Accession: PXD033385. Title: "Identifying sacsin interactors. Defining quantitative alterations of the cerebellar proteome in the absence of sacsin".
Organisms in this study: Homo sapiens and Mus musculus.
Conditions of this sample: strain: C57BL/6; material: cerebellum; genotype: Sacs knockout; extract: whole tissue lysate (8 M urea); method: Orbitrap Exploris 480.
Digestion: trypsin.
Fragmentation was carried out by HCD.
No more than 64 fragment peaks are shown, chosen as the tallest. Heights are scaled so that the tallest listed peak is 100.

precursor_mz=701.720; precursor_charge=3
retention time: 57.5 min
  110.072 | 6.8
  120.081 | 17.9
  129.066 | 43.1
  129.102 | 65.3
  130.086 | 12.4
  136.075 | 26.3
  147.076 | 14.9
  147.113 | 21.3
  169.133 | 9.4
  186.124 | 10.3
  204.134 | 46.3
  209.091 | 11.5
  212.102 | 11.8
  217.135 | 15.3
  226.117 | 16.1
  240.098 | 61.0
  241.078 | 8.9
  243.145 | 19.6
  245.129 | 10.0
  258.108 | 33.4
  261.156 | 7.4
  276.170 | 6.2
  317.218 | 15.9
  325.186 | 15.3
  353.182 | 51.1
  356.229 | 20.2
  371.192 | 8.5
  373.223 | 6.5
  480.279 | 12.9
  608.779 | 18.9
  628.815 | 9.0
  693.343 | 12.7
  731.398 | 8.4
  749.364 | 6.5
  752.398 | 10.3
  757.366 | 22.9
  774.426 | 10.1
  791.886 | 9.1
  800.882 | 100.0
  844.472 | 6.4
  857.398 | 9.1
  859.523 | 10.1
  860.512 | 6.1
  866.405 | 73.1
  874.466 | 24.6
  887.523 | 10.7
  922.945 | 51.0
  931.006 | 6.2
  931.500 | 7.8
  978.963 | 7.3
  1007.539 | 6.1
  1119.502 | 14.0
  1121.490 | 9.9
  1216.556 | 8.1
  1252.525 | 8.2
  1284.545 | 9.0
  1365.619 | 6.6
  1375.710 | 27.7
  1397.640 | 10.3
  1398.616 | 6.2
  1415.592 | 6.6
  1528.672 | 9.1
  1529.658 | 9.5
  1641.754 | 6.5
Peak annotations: imm. F 120.08, y1-H2O+ 129.10, y1-NH3+ 130.09, imm. Y 136.08, y1+ 147.11, b2-NH3+ 226.12, b2+ 243.15, y2+ 261.16, b3+ 356.23, y6+ 731.40, y13++ 752.40, y7+ 844.47, y15++ 874.47, y16++ 931.01, y16++ isotope 931.50, y8+ 1007.54, y12+ 1375.71
Sequences that fit:
  NKIPFKPDGVYIEEVLNK (high)
Modifications: none; Backbone bonds with an ion: 9 of 17; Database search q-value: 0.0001; Neutral mass: 2102.138 Da